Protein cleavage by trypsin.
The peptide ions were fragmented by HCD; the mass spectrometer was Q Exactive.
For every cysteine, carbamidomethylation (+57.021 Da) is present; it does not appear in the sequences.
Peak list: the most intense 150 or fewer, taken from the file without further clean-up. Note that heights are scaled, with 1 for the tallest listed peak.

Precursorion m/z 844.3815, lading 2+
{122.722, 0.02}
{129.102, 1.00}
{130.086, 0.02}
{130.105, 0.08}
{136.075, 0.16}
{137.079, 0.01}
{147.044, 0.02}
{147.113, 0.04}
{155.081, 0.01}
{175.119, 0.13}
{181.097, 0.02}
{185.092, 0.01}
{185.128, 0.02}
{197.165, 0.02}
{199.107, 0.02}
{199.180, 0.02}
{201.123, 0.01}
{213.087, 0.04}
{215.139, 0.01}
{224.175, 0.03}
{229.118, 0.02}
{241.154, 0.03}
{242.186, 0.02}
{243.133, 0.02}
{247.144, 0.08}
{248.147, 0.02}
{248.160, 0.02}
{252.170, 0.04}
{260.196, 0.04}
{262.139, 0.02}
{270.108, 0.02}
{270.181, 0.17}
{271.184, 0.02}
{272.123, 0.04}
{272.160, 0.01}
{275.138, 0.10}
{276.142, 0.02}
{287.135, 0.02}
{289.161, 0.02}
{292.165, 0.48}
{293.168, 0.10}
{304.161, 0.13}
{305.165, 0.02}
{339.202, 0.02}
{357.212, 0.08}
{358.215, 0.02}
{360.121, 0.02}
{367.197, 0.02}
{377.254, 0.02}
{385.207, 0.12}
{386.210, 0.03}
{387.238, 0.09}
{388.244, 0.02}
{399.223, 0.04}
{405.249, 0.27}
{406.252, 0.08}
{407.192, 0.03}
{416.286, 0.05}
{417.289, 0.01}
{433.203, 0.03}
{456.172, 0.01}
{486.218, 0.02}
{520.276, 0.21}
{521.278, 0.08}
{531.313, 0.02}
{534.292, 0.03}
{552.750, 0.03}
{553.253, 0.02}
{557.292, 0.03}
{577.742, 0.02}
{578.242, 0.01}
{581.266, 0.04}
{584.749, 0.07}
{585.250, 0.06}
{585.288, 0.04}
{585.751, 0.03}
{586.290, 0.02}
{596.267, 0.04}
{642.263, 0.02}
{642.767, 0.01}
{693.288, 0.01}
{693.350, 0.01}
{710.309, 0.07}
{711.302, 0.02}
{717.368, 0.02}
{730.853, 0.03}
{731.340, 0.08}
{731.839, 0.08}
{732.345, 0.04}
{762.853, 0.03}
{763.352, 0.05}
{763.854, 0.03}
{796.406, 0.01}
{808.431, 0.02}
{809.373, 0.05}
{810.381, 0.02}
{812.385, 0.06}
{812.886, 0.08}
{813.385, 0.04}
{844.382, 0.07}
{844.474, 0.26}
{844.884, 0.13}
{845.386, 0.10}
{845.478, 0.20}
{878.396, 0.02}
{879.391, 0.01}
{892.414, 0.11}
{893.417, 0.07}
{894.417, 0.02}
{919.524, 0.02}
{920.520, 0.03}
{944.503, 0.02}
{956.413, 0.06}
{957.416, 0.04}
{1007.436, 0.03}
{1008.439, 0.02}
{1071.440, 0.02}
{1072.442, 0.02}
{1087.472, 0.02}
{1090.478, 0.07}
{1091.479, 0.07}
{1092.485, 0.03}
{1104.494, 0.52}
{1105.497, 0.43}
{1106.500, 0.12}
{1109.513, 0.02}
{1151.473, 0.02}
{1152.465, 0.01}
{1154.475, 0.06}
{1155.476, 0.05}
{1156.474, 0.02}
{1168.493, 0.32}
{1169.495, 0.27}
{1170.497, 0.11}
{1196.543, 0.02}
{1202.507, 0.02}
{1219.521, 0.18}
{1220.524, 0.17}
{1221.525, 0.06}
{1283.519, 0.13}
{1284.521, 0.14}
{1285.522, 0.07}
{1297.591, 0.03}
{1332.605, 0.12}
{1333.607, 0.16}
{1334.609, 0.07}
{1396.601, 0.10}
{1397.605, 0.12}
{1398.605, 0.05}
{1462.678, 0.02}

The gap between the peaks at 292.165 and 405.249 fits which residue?
A gap of 113.084 fits leucine or isoleucine (L/I), residue mass 113.084.

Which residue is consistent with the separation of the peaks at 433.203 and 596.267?
Here the gap is 163.064, a match for tyrosine (Y) with its residue mass of 163.063.

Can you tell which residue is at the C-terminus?
That is arginine (R).

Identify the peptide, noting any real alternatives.
YKIDPDM[+15.9949]VNYEER, probability 99%

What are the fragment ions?
- y9-CH4SO, 1104.49
- b2, 292.17
- y9-CH4SO isotope, 1105.50
- y9, 1168.49
- b3, 405.25
- y9 isotope, 1169.50
- b4, 520.28
- y10-CH4SO, 1219.52
- y10-CH4SO isotope, 1220.52
- y11-CH4SO isotope, 1333.61
- imm Y, 136.08
- y10 isotope, 1284.52
- precursor++ isotope, 844.88
- y1, 175.12
- y2, 304.16
- y10, 1283.52
- y11-CH4SO, 1332.61
- y11 isotope, 1397.61
- y9-CH4SO 2nd isotope, 1106.50
- y7-CH4SO, 892.41
- y9 2nd isotope, 1170.50
- b2-NH3, 275.14
- y11, 1396.60
- b2 isotope, 293.17
- precursor++ 2nd isotope, 845.39
- b3-H2O, 387.24
- int(KID), 357.21
- b3 isotope, 406.25
- precursor-CH4SO++ isotope, 812.89
- b4 isotope, 521.28
- y7-CH4SO isotope, 893.42
- y9++, 584.75
- y5, 710.31
- y10 2nd isotope, 1285.52
- precursor++, 844.38
- y11-CH4SO 2nd isotope, 1334.61
- y9++ isotope, 585.25
- y7, 956.41
- precursor-CH4SO++, 812.39
- y10-CH4SO 2nd isotope, 1221.53
- y11 2nd isotope, 1398.61
- y12++ isotope, 763.35
- y6, 809.37
- precursor-CH4SO++ 2nd isotope, 813.39
- y7 isotope, 957.42
- y4, 596.27
- y12++ 2nd isotope, 763.85
- y9-CH4SO++, 552.75
- y9++ 2nd isotope, 585.75
- y12++, 762.85
- y12-CH4SO++, 730.85
- y8-CH4SO, 1007.44
- y3, 433.20
- y6 isotope, 810.38
- int(PDM[+15.9949]), 360.12
- y8, 1071.44
- y9-CH4SO++ isotope, 553.25
- b3-H2O isotope, 388.24
- y8 isotope, 1072.44
- y8-CH4SO isotope, 1008.44
- y2 isotope, 305.17
- int(KID) isotope, 358.22
- y7-CH4SO 2nd isotope, 894.42
- y10++, 642.26
- b2-NH3 isotope, 276.14
- y9-NH3, 1151.47
- y2-NH3, 287.14
- a3, 377.25
- imm Y isotope, 137.08
- y10++ isotope, 642.77
- y5-NH3, 693.29

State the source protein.
Pyruvate carboxylase subunit B (pycB, L7VMY5, Thermoclostridium stercorarium), residues 448 to 460.

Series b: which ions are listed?
b2, b3 and b4.

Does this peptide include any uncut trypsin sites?
Uncut after K2; total 1.